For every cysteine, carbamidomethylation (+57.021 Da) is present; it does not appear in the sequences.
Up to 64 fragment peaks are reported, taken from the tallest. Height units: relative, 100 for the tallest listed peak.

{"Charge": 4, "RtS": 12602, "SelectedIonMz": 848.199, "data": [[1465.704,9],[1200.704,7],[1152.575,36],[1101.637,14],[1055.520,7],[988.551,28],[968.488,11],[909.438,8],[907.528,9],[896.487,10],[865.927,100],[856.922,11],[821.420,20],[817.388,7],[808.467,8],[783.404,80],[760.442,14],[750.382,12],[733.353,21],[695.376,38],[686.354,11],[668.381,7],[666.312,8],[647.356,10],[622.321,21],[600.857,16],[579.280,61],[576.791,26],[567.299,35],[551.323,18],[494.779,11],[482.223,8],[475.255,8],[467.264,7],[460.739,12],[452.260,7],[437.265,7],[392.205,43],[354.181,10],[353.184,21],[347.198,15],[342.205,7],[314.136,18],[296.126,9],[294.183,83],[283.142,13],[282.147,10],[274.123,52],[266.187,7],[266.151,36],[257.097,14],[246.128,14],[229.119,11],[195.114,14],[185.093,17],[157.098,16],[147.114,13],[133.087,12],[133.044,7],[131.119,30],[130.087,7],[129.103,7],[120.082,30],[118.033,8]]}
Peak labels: y1+ +K 147.114, y3+ +AE 347.198, y4+ +Q 475.255, y5+ +F 622.321, y6+ +Q 750.382, y7+ +A 821.420, y8+ +F 968.488, y9+ +S 1055.520, y10+ +P 1152.575, y10++ 576.791, y13+ +PTD 1465.704, y13++ 733.353, y16++ +PPA 865.927, y17++ +S 909.438, b2+ +LC 274.123, b5+ +PPV 567.299, y1-H2O+ 129.103, y1-NH3+ 130.087, y16-H2O++ 856.922, a2+ 246.128, int PPA 266.151, int SPP 282.147, int PGQ 283.142, int PPV 294.183, int PTD-H2O 296.126, int PTD 314.136, int LLD 342.205, int SPPA 353.184, int PGQA 354.181, int PGQAL 467.264, int PPAPTD 579.280, imm(F) 120.082, imm(C(cam)) 133.044
Possible peptides:
* LCPPVPGQALLDLVVSPPAPTDPSFAQFQAEK | 90%
Bond coverage: 14 of 31
Protein: Alanine aminotransferase 1 (GPT, P24298)
Observed mass: 3388.767 Da
Order not fixed by the main ion series: L1-C2, P3-V5, P6-V15, P17-A19, P20-D22, A30-E31

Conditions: The sample was taken from Homo sapiens. Conditions of this sample: method: Q Exactive, LC-MS/MS. The protease used was trypsin. Precursor fragmentation: HCD.